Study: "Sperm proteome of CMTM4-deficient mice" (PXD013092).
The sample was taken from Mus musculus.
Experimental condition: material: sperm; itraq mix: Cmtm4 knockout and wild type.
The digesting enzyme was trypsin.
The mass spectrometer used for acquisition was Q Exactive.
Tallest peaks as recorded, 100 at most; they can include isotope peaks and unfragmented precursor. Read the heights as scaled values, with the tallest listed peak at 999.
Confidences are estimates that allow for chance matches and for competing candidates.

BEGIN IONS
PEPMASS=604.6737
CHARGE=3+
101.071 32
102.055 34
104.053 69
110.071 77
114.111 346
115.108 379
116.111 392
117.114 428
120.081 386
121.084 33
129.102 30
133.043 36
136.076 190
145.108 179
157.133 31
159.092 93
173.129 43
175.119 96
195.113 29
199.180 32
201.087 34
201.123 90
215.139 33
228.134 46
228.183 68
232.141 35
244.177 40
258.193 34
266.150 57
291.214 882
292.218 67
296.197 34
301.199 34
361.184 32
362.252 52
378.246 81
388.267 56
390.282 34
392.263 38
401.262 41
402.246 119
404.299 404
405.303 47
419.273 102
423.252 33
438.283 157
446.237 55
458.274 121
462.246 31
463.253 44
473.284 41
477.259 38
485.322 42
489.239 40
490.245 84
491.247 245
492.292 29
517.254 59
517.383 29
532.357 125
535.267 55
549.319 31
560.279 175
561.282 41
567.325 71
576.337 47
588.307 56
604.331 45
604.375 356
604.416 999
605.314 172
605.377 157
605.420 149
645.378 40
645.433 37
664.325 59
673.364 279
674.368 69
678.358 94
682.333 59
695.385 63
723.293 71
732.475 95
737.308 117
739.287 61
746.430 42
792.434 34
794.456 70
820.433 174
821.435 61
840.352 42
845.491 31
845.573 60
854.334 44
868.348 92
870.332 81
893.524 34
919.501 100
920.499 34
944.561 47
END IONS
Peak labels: 101.07 [Q immonium], 102.06 [E immonium], 114.11 [tag reporter], 115.11 [tag reporter], 116.11 [tag reporter], 117.11 [tag reporter], 120.08 [F immonium], 121.08 [F immonium isotope], 145.11 [cleaved tag], 232.14 [b1], 291.21 [y1], 292.22 [y1 isotope], 438.28 [y2], 446.24 [b3], 549.32 [y3-H2O], 560.28 [b4], 561.28 [b4 isotope], 567.33 [y3], 673.36 [b5], 674.37 [b5 isotope], 678.36 [y4-NH3], 695.39 [y4], 792.43 [a6], 794.46 [y5], 820.43 [b6], 821.44 [b6 isotope], 893.52 [y6], 919.50 [b7], 920.50 [b7 isotope]
First choice: [iTRAQ4plex]-SVDNLFVVVQEFK[iTRAQ4plex]
Match probability: 0.99
Mods: an iTRAQ 4-plex tag on the N-terminus and an iTRAQ 4-plex tag on K13 | Calculated mass: 1811.0073 Da | Precursor mass error: -4.4 ppm | Explained intensity: 43% | Protein: tRNA (guanine(6)-N(2))-methyltransferase THUMP3 (Thumpd3, P97770) | Residues: 92-104 | Protein's organism: Mus musculus | Order taken from the database: V2-D3